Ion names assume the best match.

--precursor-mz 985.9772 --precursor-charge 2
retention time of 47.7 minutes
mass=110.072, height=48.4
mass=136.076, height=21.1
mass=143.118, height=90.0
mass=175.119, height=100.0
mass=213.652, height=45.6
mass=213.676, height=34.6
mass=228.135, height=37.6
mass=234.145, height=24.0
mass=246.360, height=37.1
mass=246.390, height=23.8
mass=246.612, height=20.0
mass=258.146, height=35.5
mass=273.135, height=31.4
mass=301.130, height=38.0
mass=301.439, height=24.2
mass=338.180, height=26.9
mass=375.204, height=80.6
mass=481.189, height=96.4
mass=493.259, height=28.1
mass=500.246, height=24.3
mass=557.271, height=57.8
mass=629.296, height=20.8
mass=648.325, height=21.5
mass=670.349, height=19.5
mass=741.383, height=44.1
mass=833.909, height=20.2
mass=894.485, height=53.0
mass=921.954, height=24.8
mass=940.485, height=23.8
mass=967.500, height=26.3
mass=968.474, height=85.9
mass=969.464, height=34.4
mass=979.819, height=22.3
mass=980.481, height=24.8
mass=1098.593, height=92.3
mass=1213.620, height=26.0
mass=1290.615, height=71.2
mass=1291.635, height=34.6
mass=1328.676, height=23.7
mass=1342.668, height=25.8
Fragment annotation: 1098.593 (y10), 143.118 (a1), 557.271 (y5), 110.072 (Imm-H), 741.383 (y7), 258.146 (b2), 1213.620 (y11), 1342.668 (y12), 500.246 (b4), 234.145 (y2), 629.296 (b5), 670.349 (y6)
Suggested sequence: [+57.0215]-ISNQEEDPFIAIHADSK, probability 0.70
Neutral mass: 1969.940 Da

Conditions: The biological material was derived from Danio rerio. Conditions of this sample: material: gastrointestinal tract. Proteins were digested with trypsin. Note that the data were acquired on Q Exactive HF with HCD fragmentation.